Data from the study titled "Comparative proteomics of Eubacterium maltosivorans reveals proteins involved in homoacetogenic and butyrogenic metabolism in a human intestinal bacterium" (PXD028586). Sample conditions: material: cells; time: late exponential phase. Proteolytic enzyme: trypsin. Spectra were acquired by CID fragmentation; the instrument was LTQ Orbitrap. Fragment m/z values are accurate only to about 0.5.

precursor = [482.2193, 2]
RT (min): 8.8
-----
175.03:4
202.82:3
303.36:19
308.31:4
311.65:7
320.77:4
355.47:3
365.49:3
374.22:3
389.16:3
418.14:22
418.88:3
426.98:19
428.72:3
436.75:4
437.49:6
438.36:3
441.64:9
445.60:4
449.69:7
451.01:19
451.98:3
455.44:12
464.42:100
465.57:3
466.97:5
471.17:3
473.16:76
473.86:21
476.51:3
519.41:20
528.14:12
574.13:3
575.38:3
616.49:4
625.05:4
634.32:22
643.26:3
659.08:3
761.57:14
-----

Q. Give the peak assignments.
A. y1 = 175.03, y2 = 303.36, y3 = 418.14, y4 = 519.41, y5 = 634.32, y5-H2O = 616.49, b5-H2O = 528.14, b6-H2O = 643.26, prec-H2O^2 = 473.16

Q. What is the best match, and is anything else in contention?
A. {"ESLDTDQR": "99%"}

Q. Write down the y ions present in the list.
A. y1, y2, y3, y4 and y5.

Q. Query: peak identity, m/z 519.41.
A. The peak at m/z 519.41 is y4: the last 4 residues (TDQR), charge 1+.